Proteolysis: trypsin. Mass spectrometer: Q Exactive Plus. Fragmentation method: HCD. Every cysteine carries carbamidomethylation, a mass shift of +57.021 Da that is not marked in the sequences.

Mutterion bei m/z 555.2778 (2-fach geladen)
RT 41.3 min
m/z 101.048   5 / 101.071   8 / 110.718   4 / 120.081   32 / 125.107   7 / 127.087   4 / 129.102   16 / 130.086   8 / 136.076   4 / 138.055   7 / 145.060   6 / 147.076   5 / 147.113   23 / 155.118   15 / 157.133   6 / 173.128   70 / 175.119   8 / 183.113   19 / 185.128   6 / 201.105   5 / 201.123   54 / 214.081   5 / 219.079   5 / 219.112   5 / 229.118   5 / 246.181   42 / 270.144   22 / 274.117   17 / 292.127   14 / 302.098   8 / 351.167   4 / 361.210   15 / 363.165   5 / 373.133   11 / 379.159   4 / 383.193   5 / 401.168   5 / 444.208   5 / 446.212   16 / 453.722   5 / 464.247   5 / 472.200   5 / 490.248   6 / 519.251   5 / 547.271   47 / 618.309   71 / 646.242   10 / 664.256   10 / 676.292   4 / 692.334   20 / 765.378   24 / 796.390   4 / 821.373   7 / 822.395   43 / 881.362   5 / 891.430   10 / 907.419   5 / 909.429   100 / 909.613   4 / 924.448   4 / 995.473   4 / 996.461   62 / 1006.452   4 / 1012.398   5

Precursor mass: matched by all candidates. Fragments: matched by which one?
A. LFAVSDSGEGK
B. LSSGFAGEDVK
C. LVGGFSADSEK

B

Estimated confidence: 99%
Assigned peaks:
* 147.113 = y1 +K
* 246.181 = y2 +V
* 361.210 = y3 +D
* 490.248 = y4 +E
* 547.271 = y5 +G
* 618.309 = y6 +A
* 765.378 = y7 +F
* 383.193 = y7^2
* 822.395 = y8 +G
* 909.429 = y9 +S
* 996.461 = y10 +S
* 201.123 = b2 +LS
* 129.102 = y1-H2O
* 130.086 = y1-NH3
* 446.212 = y9-H2O^2
* 183.113 = b2-H2O
* 270.144 = b3-H2O
* 173.128 = a2
* 145.060 = int(SG)
* 219.112 = int(FA)
* 274.117 = int(SGF-H2O)
* 292.127 = int(SGF)
* 302.098 = int(GED)
* 363.165 = int(SGFA)
* 373.133 = int(AGED)
* 379.159 = int(SSGF)
* 401.168 = int(GEDV)
* 120.081 = Imm-F